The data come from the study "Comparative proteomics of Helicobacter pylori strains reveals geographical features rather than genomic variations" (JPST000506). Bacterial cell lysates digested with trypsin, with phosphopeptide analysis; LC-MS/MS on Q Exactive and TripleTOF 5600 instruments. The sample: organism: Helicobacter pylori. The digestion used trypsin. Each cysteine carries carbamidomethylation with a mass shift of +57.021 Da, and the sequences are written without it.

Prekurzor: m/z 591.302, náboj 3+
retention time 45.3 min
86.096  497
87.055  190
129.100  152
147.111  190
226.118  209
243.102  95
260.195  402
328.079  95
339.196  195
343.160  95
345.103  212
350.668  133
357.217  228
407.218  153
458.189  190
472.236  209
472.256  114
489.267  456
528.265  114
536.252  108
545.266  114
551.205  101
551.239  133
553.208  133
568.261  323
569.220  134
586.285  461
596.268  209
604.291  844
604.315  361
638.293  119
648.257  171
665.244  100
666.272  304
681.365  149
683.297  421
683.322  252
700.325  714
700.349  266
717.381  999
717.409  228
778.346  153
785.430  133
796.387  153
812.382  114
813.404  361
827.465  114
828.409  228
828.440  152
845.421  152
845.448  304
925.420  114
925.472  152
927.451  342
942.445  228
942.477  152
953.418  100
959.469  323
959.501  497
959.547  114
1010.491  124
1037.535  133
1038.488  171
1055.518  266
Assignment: DKLDNNLNQLDNDLK
Match confidence: 99%
Other contenders: -
Modified residues: none; Monoisotopic mass: 1770.8748 Da; Matched intensity: 67%; Cleavages seen: 11 of 14; Measured neutral mass: 1770.884 Da
Peak assignments:
ion	m/z
immonium L/I	86.096
immonium N	87.055
y1-H2O	129.100
y1	147.111
b2-H2O	226.118
y2	260.195
b3-H2O	339.196
int LDN	343.160
int DND	345.103
b6²⁺	350.668
b3	357.217
b7²⁺	407.218
int LDND	458.189
b4	472.236
y4	489.267
b9²⁺	528.265
b5-H2O	568.261
b5	586.285
y5	604.291
b6-NH3	683.297
b6	700.325
y6-NH3	700.349
y6	717.381
b7-NH3	796.387
b7	813.404
y7-NH3	828.409
y7	845.448
b8	927.451
y8-NH3	942.445
y8	959.469
b9-H2O	1037.535
b9-NH3	1038.488
b9	1055.518